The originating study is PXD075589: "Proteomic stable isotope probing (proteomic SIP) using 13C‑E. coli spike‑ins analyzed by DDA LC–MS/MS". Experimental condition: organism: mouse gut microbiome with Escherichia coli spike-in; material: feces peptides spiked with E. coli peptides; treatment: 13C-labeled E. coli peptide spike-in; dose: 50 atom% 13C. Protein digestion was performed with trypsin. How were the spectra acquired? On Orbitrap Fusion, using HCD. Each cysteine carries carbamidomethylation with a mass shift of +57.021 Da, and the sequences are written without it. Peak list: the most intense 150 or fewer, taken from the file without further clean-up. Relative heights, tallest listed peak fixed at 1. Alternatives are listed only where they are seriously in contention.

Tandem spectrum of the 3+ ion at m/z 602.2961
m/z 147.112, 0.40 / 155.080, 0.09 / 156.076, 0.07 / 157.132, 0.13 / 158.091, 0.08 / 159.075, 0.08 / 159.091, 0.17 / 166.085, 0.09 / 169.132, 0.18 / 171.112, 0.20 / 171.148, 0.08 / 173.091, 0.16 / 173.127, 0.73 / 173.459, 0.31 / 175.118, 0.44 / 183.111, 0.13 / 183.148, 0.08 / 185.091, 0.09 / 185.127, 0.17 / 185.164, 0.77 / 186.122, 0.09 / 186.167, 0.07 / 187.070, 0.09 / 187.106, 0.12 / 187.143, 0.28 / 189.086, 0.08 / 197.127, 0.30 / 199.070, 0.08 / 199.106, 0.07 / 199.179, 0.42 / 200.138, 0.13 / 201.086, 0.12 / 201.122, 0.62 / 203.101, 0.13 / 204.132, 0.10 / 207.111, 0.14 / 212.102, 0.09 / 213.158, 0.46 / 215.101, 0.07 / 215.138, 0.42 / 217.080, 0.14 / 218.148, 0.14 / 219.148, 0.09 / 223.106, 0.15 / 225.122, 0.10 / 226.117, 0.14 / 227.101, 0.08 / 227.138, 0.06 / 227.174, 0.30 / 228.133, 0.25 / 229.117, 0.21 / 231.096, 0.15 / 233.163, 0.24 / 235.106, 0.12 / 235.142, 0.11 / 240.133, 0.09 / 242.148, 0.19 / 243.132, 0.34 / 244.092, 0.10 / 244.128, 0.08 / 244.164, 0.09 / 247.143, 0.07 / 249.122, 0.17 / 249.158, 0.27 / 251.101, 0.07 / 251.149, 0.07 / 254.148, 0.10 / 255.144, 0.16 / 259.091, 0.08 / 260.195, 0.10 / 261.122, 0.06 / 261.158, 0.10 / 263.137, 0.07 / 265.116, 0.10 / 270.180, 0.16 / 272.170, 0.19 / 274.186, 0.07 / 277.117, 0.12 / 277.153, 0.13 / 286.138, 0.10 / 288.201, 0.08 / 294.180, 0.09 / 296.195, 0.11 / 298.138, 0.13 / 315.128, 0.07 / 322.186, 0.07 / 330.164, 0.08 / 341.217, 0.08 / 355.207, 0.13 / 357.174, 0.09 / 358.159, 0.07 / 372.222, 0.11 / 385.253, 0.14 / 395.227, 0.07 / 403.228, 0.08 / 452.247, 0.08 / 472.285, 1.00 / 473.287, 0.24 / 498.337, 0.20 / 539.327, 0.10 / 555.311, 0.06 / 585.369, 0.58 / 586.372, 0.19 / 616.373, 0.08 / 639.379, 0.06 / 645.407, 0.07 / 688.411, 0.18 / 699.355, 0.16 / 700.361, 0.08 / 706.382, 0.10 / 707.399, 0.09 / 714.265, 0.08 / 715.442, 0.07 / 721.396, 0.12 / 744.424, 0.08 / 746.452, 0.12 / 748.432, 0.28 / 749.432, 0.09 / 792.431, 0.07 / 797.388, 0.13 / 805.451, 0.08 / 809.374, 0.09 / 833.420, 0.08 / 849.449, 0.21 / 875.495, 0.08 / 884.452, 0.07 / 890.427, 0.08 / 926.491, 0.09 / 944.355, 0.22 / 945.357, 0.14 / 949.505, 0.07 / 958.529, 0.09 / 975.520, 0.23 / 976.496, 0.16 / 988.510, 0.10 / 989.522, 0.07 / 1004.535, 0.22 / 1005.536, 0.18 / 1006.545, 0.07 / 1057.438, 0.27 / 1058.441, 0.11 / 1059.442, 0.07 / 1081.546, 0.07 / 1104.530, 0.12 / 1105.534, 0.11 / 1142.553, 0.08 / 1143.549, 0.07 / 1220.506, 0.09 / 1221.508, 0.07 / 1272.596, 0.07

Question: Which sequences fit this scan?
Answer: AENMHMTELYLSLPR
Conf.: very strong, 99%

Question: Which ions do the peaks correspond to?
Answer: 158.091: y1-NH3 | 173.091: a2 | 175.118: y1 | 201.086: b2 | 228.133: y4-NH3^2+ | 255.144: y2-NH3 | 272.170: y2 | 315.128: b3 | 385.253: y3 | 472.285: y4 | 473.287: y4 13C | 585.369: y5 | 586.372: y5 13C | 714.265: b6 | 748.432: y6 | 749.432: y6 13C | 944.355: b8 | 945.357: b8 13C | 1057.438: b9 | 1058.441: b9 13C | 1059.442: b9 13C2 | 1220.506: b10 | 1221.508: b10 13C

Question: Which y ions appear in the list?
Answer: y1, y2, y3, y4, y5 and y6.

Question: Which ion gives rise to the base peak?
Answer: It is y4 at m/z 472.285: the last 4 residues (SLPR), charge 1+.

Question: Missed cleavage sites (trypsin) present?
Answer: The peptide contains none.

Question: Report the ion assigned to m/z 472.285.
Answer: m/z 472.285 = y4; the last 4 residues (SLPR), charge 1+.